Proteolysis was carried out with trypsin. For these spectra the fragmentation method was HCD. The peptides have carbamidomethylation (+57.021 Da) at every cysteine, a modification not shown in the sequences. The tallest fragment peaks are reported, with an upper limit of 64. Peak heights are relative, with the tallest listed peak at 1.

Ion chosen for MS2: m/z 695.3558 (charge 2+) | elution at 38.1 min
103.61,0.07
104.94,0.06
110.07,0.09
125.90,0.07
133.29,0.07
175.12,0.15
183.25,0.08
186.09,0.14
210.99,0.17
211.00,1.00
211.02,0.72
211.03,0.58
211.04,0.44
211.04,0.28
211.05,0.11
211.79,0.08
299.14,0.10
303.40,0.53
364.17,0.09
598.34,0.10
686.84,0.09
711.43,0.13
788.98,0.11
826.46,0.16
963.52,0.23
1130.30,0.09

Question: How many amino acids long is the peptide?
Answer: Residues: 12.

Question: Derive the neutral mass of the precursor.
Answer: First m/z − 1.00728, then × 2: 1388.697 Da.

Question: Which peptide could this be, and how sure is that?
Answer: (ac)-AGQQHDISHAKR
Confidence in the match: near certain
Lower-ranked matches: none found

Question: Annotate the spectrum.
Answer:
175.12 y1 +R
598.34 y5
711.43 y6 +I
826.46 y7 +D
963.52 y8 +H
299.14 b3 +(ac)-AGQ
686.84 precursor-NH3(2+)
110.07 H immonium

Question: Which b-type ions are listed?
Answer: b3.

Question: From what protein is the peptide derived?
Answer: Mitochondrial 2-oxodicarboxylate carrier (Dmel\CG5254, Q9V3T2), residues 2 to 13.

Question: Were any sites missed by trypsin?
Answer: Cleavage was missed after K11, for a total of 1.

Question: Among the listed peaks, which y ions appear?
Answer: y1, y5, y6, y7 and y8.